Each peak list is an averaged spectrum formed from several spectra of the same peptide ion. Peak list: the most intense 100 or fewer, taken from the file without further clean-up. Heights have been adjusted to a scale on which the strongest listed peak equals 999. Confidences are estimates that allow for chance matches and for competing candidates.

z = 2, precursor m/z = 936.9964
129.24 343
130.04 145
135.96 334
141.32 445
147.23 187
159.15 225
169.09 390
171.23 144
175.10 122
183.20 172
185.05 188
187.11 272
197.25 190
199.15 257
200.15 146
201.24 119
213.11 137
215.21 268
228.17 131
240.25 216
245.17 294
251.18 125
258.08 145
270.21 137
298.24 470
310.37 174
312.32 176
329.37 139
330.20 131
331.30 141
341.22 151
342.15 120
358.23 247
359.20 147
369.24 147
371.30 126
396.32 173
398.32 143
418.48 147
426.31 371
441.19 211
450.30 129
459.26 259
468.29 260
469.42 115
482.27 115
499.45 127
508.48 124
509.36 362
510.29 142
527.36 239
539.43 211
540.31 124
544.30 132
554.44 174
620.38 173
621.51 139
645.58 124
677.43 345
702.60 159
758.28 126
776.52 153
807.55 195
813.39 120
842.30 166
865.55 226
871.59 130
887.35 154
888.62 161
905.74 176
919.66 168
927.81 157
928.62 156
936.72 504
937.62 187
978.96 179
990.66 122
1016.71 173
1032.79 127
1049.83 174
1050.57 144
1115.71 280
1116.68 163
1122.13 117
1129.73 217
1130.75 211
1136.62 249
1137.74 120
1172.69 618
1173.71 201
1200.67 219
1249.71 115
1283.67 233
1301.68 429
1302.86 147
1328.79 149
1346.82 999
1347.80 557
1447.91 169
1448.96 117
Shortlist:
#1 PAEQTPLSALYYAHLAK | confident
Elemental formula: C87H133N21O25
Share of listed intensity explained: 34%
Bonds covered: 13 of 16
Residues the ladder does not order: S8-L10, L15-A16
Peaks accounted for: 129.24 [y1-H2O], 135.96 [imm(Y)], 141.32 [a2], 147.23 [y1], 169.09 [b2], 270.21 [a3], 298.24 [b3], 331.30 [y3], 398.32 [a4], 426.31 [b4], 468.29 [y4], 509.36 [b5-H2O], 527.36 [b5], 539.43 [y5], 702.60 [y6], 865.55 [y7], 888.62 [y16^2+], 990.66 [b10-H2O], 1136.62 [y10], 1137.74 [y10 isotope], 1249.71 [y11], 1328.79 [y12-H2O], 1346.82 [y12], 1347.80 [y12 isotope], 1447.91 [y13], 1448.96 [y13 isotope]

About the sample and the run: Sample from Zea mays. Fragmentation: HCD. MS2 resolution: low (0.5 m/z tolerance).